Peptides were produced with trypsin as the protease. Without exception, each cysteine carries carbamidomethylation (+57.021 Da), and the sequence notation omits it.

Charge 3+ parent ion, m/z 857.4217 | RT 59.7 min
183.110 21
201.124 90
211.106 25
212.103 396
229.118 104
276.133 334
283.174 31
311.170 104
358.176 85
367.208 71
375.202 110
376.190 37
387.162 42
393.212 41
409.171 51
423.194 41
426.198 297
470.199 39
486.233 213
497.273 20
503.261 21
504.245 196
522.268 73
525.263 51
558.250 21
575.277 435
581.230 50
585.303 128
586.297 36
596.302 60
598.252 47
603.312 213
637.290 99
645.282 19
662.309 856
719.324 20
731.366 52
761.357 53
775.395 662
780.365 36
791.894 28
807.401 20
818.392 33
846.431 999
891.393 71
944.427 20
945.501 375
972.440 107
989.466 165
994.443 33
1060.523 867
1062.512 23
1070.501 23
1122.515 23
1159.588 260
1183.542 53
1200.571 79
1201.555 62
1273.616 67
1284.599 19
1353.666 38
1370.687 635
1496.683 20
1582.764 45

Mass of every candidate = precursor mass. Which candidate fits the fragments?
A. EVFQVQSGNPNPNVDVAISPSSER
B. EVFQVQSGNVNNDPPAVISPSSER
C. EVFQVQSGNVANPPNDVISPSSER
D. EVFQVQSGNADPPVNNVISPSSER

Option A. Matching the b and y ions to the spectrum gives 17 for A, 11 for B, 14 for C and 12 for D.

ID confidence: very strong
Marked peaks:
mz,ion
201.124,a2
211.106,b2-H2O
212.103,int NP
229.118,b2
276.133,int FQ
311.170,int PNV
358.176,b3-H2O
375.202,int VFQ
376.190,b3
387.162,int QSGN
423.194,int NPNP
426.198,int PNVD
486.233,b4-H2O
503.261,int FQVQ
504.245,b4
522.268,int PNPNV
525.263,int PNVDV
558.250,y5-NH3
575.277,y5
585.303,b5-H2O
596.302,int PNVDVA
603.312,b5
637.290,int PNPNVD
645.282,y6-NH3
662.309,y6
731.366,b6
775.395,y7
818.392,b7
846.431,y8
945.501,y9
972.440,b9-NH3
989.466,b9
1060.523,y10
1159.588,y11
1183.542,b11-NH3
1200.571,b11
1273.616,y12
1353.666,y13-NH3
1370.687,y13